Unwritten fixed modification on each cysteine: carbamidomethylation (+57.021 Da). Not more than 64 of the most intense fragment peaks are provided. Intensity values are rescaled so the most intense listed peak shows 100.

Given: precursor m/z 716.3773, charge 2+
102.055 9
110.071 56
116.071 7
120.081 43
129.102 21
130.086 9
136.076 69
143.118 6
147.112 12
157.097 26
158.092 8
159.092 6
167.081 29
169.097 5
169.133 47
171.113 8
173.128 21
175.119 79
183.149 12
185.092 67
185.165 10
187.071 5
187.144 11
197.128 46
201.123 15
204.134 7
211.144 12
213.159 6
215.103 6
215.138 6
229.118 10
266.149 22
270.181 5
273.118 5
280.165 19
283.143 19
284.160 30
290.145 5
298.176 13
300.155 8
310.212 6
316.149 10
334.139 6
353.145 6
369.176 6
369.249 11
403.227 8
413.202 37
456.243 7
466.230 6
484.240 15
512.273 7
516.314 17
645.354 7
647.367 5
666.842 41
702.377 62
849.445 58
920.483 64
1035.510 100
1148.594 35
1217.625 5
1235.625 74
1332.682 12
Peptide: VPSIDAFGEIIDR
Est. probability: 99%
Elemental formula: C64H102N16O21 | Calculated mass: 1430.7405 Da | Precursor mass error: -0.3 ppm | Explained intensity: 76% | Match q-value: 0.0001 | Species: Acetivibrio thermocellus | Observed mass: 1430.740 Da
Identified fragments:
Imm-E: 102.055
Imm-F: 120.081
int. PS-CO: 157.097
y1-NH3: 158.092
int. PS-H2O: 167.081
a2: 169.133
int. SI-CO: 173.128
y1: 175.119
int. PS: 185.092
int. DA: 187.071
b2: 197.128
int. SI: 201.123
int. ID: 229.118
b3-H2O: 266.149
y2-NH3: 273.118
int. PSI-H2O: 280.165
b3: 284.160
y2: 290.145
int. PSI: 298.176
int. IDA: 300.155
int. SID: 316.149
int. DAF: 334.139
y3: 403.227
int. PSID: 413.202
int. PSIDA: 484.240
b5: 512.273
y4: 516.314
y5: 645.354
y12++: 666.842
y6: 702.377
y7: 849.445
y8: 920.483
y9: 1035.510
y10: 1148.594
y11-H2O: 1217.625
y11: 1235.625
y12: 1332.682

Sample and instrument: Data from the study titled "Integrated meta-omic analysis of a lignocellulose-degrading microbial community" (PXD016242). Sample details: organism: SEM1b microbial consortium (Ruminiclostridium thermocellum, Coprothermobacter proteolyticus, Methanothermobacter thermautotrophicus and others); material: cells from culture; medium: spruce cellulose medium; time: 13 h. Proteolysis: trypsin. How were the spectra acquired? On Q Exactive, using HCD.